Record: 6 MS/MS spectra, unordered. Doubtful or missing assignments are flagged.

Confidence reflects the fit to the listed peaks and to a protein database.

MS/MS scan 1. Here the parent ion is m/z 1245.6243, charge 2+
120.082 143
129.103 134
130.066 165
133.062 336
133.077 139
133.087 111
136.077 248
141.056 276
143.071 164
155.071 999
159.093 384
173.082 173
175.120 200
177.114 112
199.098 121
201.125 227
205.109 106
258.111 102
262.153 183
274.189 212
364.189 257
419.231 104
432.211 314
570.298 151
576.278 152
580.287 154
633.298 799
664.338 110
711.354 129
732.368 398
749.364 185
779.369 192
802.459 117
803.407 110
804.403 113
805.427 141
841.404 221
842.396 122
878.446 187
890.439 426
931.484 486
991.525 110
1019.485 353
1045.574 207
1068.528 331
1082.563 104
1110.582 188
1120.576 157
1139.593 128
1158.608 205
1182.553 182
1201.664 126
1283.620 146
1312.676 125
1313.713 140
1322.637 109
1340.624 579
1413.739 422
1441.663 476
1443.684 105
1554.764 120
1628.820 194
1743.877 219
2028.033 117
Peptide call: TVYVGNLN[+0.9840]SQTTTADQLLEFFK
Estimated confidence: moderate, 80%
Next best: TVYVGN[+0.9840]LNSQTTTADQLLEFFK, very low, 5%
The site of the modification is ambiguous.
Matched peaks for the leading candidate:
120.082 143 Imm-F
129.103 134 y1-18
130.066 165 n/a
133.062 336 n/a
133.077 139 n/a
133.087 111 n/a
136.077 248 Imm-Y
141.056 276 n/a
143.071 164 n/a
155.071 999 n/a
159.093 384 n/a
173.082 173 n/a
175.120 200 n/a
177.114 112 n/a
199.098 121 n/a
201.125 227 b2
205.109 106 n/a
258.111 102 n/a
262.153 183 n/a
274.189 212 n/a
364.189 257 b3
419.231 104 n/a
432.211 314 n/a
570.298 151 y4
576.278 152 n/a
580.287 154 n/a
633.298 799 n/a
664.338 110 n/a
711.354 129 n/a
732.368 398 n/a
749.364 185 n/a
779.369 192 n/a
802.459 117 n/a
803.407 110 n/a
804.403 113 n/a
805.427 141 n/a
841.404 221 n/a
842.396 122 n/a
878.446 187 n/a
890.439 426 n/a
931.484 486 n/a
991.525 110 n/a
1019.485 353 n/a
1045.574 207 n/a
1068.528 331 n/a
1082.563 104 n/a
1110.582 188 y9
1120.576 157 n/a
1139.593 128 n/a
1158.608 205 n/a
1182.553 182 n/a
1201.664 126 n/a
1283.620 146 n/a
1312.676 125 y11
1313.713 140 n/a
1322.637 109 n/a
1340.624 579 n/a
1413.739 422 y12
1441.663 476 n/a
1443.684 105 n/a
1554.764 120 n/a
1628.820 194 y14
1743.877 219 y15
2028.033 117 y18

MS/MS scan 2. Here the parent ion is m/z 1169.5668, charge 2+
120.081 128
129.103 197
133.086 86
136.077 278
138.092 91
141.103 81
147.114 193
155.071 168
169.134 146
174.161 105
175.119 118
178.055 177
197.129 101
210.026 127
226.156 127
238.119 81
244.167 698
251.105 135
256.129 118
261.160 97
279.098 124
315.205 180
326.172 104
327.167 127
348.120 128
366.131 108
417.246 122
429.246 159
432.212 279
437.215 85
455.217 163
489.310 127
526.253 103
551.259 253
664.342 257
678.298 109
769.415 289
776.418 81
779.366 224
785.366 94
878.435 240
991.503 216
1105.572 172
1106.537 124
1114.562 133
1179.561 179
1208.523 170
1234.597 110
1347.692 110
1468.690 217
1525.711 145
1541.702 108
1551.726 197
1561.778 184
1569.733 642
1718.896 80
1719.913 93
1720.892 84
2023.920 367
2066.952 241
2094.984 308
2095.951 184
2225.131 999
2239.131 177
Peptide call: SYGPRPEEYEFLTPVEEAPK
Estimated confidence: high, 90%
Next best: none close
Matched peaks:
120.081 128 Imm-F
129.103 197 y1-18
133.086 86 n/a
136.077 278 Imm-Y
138.092 91 n/a
141.103 81 n/a
147.114 193 y1
155.071 168 n/a
169.134 146 n/a
174.161 105 n/a
175.119 118 n/a
178.055 177 n/a
197.129 101 n/a
210.026 127 n/a
226.156 127 y2-18
238.119 81 n/a
244.167 698 y2
251.105 135 b2
256.129 118 n/a
261.160 97 n/a
279.098 124 n/a
315.205 180 y3
326.172 104 PVE internal
327.167 127 n/a
348.120 128 n/a
366.131 108 n/a
417.246 122 n/a
429.246 159 n/a
432.212 279 n/a
437.215 85 n/a
455.217 163 PVEE internal
489.310 127 n/a
526.253 103 PVEEA internal
551.259 253 n/a
664.342 257 n/a
678.298 109 b11^2
769.415 289 y7
776.418 81 n/a
779.366 224 n/a
785.366 94 b13^2
878.435 240 n/a
991.503 216 n/a
1105.572 172 n/a
1106.537 124 n/a
1114.562 133 n/a
1179.561 179 n/a
1208.523 170 b10
1234.597 110 n/a
1347.692 110 n/a
1468.690 217 b12
1525.711 145 n/a
1541.702 108 n/a
1551.726 197 b13-18
1561.778 184 n/a
1569.733 642 b13
1718.896 80 n/a
1719.913 93 n/a
1720.892 84 n/a
2023.920 367 b17
2066.952 241 n/a
2094.984 308 b18
2095.951 184 n/a
2225.131 999 n/a
2239.131 177 n/a

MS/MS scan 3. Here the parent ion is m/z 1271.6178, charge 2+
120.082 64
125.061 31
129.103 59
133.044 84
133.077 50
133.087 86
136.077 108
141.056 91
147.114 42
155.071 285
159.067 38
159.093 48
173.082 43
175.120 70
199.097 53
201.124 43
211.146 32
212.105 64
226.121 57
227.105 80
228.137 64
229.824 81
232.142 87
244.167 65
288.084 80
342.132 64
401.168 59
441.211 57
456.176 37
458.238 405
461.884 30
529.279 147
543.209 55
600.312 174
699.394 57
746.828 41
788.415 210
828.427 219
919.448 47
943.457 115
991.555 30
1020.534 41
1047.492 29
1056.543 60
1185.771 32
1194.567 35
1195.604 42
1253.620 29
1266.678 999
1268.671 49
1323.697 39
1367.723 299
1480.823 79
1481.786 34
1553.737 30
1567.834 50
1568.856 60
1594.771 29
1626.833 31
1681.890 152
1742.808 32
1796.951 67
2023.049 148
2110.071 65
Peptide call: TGLC[+57.0215]SPEDNSLTPLLDEVAAPEGR at M+1
Estimated confidence: very high, 99%
Next best: none close
Matched peaks:
120.082 64 n/a
125.061 31 n/a
129.103 59 n/a
133.044 84 Imm-C(cam)
133.077 50 n/a
133.087 86 n/a
136.077 108 n/a
141.056 91 n/a
147.114 42 n/a
155.071 285 n/a
159.067 38 n/a
159.093 48 n/a
173.082 43 n/a
175.120 70 y1
199.097 53 n/a
201.124 43 SL internal
211.146 32 PL internal
212.105 64 n/a
226.121 57 n/a
227.105 80 PE internal
228.137 64 n/a
229.824 81 n/a
232.142 87 y2
244.167 65 a3
288.084 80 n/a
342.132 64 PED internal
401.168 59 n/a
441.211 57 y4-17
456.176 37 PEDN internal
458.238 405 y4
461.884 30 n/a
529.279 147 y5
543.209 55 PEDNS internal
600.312 174 y6
699.394 57 y7
746.828 41 n/a
788.415 210 n/a
828.427 219 y8
919.448 47 n/a
943.457 115 y9
991.555 30 n/a
1020.534 41 n/a
1047.492 29 n/a
1056.543 60 y10
1185.771 32 n/a
1194.567 35 n/a
1195.604 42 n/a
1253.620 29 n/a
1266.678 999 y12
1268.671 49 n/a
1323.697 39 n/a
1367.723 299 y13
1480.823 79 y14
1481.786 34 n/a
1553.737 30 n/a
1567.834 50 y15
1568.856 60 n/a
1594.771 29 n/a
1626.833 31 n/a
1681.890 152 y16
1742.808 32 n/a
1796.951 67 n/a
2023.049 148 n/a
2110.071 65 y20

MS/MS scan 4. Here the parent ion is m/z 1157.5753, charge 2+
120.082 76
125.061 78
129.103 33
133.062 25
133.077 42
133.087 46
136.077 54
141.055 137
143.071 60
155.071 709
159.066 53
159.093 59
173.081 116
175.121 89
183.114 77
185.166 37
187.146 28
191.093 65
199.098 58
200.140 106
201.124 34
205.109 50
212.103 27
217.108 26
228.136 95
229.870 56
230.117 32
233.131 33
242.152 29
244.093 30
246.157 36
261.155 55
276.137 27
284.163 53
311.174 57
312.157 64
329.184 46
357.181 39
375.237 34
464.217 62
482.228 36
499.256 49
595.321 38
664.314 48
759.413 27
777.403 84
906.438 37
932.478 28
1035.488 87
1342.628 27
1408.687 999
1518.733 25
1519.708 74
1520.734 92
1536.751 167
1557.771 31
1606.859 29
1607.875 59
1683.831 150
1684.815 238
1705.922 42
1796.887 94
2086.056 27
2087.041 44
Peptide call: QVTSTLFQPYIEEIC[+57.0215]ESLR at M+1
Estimated confidence: very high, 99%
Next best: none close
Matched peaks:
120.082 76 Imm-F
125.061 78 n/a
129.103 33 n/a
133.062 25 n/a
133.077 42 n/a
133.087 46 n/a
136.077 54 Imm-Y
141.055 137 n/a
143.071 60 n/a
155.071 709 n/a
159.066 53 n/a
159.093 59 n/a
173.081 116 n/a
175.121 89 y1
183.114 77 VT-18 internal
185.166 37 n/a
187.146 28 n/a
191.093 65 n/a
199.098 58 n/a
200.140 106 a2
201.124 34 VT internal
205.109 50 n/a
212.103 27 n/a
217.108 26 n/a
228.136 95 b2
229.870 56 n/a
230.117 32 n/a
233.131 33 n/a
242.152 29 n/a
244.093 30 n/a
246.157 36 n/a
261.155 55 n/a
276.137 27 FQ internal
284.163 53 n/a
311.174 57 b3-18
312.157 64 b3-17
329.184 46 b3
357.181 39 n/a
375.237 34 y3
464.217 62 n/a
482.228 36 n/a
499.256 49 b5-18
595.321 38 n/a
664.314 48 y5
759.413 27 b7-18
777.403 84 y6
906.438 37 y7
932.478 28 n/a
1035.488 87 y8
1342.628 27 n/a
1408.687 999 y11
1518.733 25 b13-18
1519.708 74 y12-17
1520.734 92 n/a
1536.751 167 b13
1557.771 31 n/a
1606.859 29 n/a
1607.875 59 n/a
1683.831 150 y13
1684.815 238 n/a
1705.922 42 n/a
1796.887 94 y14
2086.056 27 y17
2087.041 44 n/a

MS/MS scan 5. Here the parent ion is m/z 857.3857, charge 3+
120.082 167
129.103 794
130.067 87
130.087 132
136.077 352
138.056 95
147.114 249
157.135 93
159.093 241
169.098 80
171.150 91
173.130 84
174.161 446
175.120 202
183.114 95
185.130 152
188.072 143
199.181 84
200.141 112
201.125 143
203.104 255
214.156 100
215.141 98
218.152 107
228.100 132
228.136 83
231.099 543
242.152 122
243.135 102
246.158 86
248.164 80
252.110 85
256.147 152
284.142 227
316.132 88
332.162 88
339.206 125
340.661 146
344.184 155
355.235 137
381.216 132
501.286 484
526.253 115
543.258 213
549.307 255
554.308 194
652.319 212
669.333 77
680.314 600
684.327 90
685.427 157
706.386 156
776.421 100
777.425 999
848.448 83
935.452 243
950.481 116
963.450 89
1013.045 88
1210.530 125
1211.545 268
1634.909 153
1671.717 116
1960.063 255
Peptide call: RDAEAHPWLSDYDDLTSATYDK at M+1
Estimated confidence: high, 90%
Next best: none close
Matched peaks:
120.082 167 n/a
129.103 794 y1-18
130.067 87 n/a
130.087 132 y1-17
136.077 352 Imm-Y
138.056 95 n/a
147.114 249 y1
157.135 93 n/a
159.093 241 Imm-W
169.098 80 n/a
171.150 91 n/a
173.130 84 n/a
174.161 446 n/a
175.120 202 n/a
183.114 95 n/a
185.130 152 n/a
188.072 143 n/a
199.181 84 n/a
200.141 112 n/a
201.125 143 n/a
203.104 255 n/a
214.156 100 n/a
215.141 98 n/a
218.152 107 n/a
228.100 132 b4-17^2
228.136 83 n/a
231.099 543 n/a
242.152 122 n/a
243.135 102 n/a
246.158 86 n/a
248.164 80 n/a
252.110 85 n/a
256.147 152 n/a
284.142 227 n/a
316.132 88 n/a
332.162 88 n/a
339.206 125 n/a
340.661 146 b6^2
344.184 155 n/a
355.235 137 n/a
381.216 132 n/a
501.286 484 n/a
526.253 115 y4
543.258 213 b5
549.307 255 n/a
554.308 194 n/a
652.319 212 a6
669.333 77 n/a
680.314 600 b6
684.327 90 y6
685.427 157 n/a
706.386 156 n/a
776.421 100 n/a
777.425 999 n/a
848.448 83 n/a
935.452 243 a8
950.481 116 n/a
963.450 89 b8
1013.045 88 n/a
1210.530 125 n/a
1211.545 268 n/a
1634.909 153 n/a
1671.717 116 b14
1960.063 255 n/a

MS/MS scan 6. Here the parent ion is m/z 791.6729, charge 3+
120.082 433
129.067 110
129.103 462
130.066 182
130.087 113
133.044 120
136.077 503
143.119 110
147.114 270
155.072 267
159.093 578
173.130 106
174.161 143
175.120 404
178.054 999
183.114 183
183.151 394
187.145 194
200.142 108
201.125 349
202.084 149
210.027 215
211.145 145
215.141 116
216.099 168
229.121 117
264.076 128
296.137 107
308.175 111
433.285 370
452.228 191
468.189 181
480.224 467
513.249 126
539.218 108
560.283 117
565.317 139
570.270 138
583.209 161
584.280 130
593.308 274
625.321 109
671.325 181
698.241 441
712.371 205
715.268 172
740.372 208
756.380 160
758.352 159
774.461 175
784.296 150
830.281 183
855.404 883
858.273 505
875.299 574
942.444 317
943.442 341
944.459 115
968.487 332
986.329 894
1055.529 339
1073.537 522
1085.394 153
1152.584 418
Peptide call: SNEHDDC[+57.0215]QVTNPSTGHLFDLS
Estimated confidence: high, 90%
Next best: none close
Matched peaks:
120.082 433 Imm-F
129.067 110 n/a
129.103 462 n/a
130.066 182 n/a
130.087 113 n/a
133.044 120 Imm-C(cam)
136.077 503 n/a
143.119 110 n/a
147.114 270 n/a
155.072 267 n/a
159.093 578 n/a
173.130 106 n/a
174.161 143 n/a
175.120 404 n/a
178.054 999 n/a
183.114 183 n/a
183.151 394 n/a
187.145 194 n/a
200.142 108 n/a
201.125 349 y2-18
202.084 149 b2
210.027 215 n/a
211.145 145 n/a
215.141 116 n/a
216.099 168 n/a
229.121 117 n/a
264.076 128 n/a
296.137 107 TGH internal
308.175 111 GHL internal
433.285 370 n/a
452.228 191 n/a
468.189 181 b4
480.224 467 PSTGH internal
513.249 126 HLFD internal
539.218 108 n/a
560.283 117 n/a
565.317 139 n/a
570.270 138 n/a
583.209 161 b5
584.280 130 n/a
593.308 274 PSTGHL internal
625.321 109 n/a
671.325 181 n/a
698.241 441 b6
712.371 205 n/a
715.268 172 n/a
740.372 208 n/a
756.380 160 n/a
758.352 159 n/a
774.461 175 n/a
784.296 150 b14-18^2
830.281 183 a7
855.404 883 n/a
858.273 505 b7
875.299 574 n/a
942.444 317 n/a
943.442 341 n/a
944.459 115 n/a
968.487 332 n/a
986.329 894 b8
1055.529 339 y10-18
1073.537 522 y10
1085.394 153 b9
1152.584 418 n/a

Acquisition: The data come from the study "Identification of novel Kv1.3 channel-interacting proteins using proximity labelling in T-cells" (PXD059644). The sample material stems from Homo sapiens. Protease for the digest: trypsin. Mass spectrometer used: Q Exactive. Charge deconvolution was applied to those fragments whose charge was readable.